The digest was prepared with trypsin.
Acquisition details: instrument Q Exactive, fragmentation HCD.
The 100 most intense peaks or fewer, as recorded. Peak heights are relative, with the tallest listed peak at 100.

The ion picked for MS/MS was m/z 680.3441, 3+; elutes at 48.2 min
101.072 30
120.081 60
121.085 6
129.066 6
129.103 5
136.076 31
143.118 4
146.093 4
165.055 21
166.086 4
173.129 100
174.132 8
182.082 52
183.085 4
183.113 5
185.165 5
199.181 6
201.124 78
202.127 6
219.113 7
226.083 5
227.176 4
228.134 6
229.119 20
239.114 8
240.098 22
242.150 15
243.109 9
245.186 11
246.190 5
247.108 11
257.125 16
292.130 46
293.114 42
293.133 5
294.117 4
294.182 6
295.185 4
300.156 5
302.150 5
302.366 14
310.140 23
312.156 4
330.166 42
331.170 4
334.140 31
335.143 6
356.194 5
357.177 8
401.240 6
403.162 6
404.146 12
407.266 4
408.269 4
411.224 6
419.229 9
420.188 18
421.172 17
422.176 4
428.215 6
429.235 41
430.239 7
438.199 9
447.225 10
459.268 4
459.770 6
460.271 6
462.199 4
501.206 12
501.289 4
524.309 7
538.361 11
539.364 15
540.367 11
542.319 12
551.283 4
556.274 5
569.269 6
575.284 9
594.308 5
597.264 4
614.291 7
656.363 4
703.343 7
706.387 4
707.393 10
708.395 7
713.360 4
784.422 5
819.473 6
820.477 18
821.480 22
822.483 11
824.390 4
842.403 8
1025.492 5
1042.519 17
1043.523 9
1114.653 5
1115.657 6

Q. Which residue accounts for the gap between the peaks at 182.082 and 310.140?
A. That is a gap of 128.058, so it matches glutamine (Q) (residue mass 128.059).

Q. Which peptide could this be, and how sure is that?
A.
- TVEVINQSNGLFADIQQY (prob. 0.99)

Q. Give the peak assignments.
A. {"173.129": "a2+", "201.124": "b2+", "120.081": "imm. F", "182.082": "y1+", "292.130": "y2-H2O+", "293.114": "y2-NH3+", "330.166": "b3+", "429.235": "b4+", "334.140": "internal FAD", "136.076": "imm. Y", "101.072": "imm. Q", "310.140": "y2+", "229.119": "internal VE", "420.188": "y3-H2O+", "421.172": "y3-NH3+", "1042.519": "b10+", "257.125": "internal QQ", "242.150": "internal IQ", "542.319": "b5+", "447.225": "internal LFAD", "243.109": "internal NQ", "1043.523": "b10+ 13C", "438.199": "y3+", "357.177": "internal DIQ", "174.132": "a2+ 13C", "430.239": "b4+ 13C", "524.309": "b5-H2O+", "219.113": "internal FA", "411.224": "b4-H2O+", "202.127": "b2+ 13C", "401.240": "a4+", "428.215": "internal ADIQ", "335.143": "internal FAD 13C", "121.085": "imm. F 13C", "228.134": "internal IN", "1025.492": "b10-NH3+", "293.133": "y2-H2O+ 13C", "300.156": "internal ADI", "784.422": "b7+", "183.113": "b2-H2O+", "356.194": "internal INQ", "294.117": "y2-NH3+ 13C", "331.170": "b3+ 13C", "551.283": "y4+", "422.176": "y3-NH3+ 13C", "656.363": "b6+", "183.085": "y1+ 13C", "312.156": "b3-H2O+"}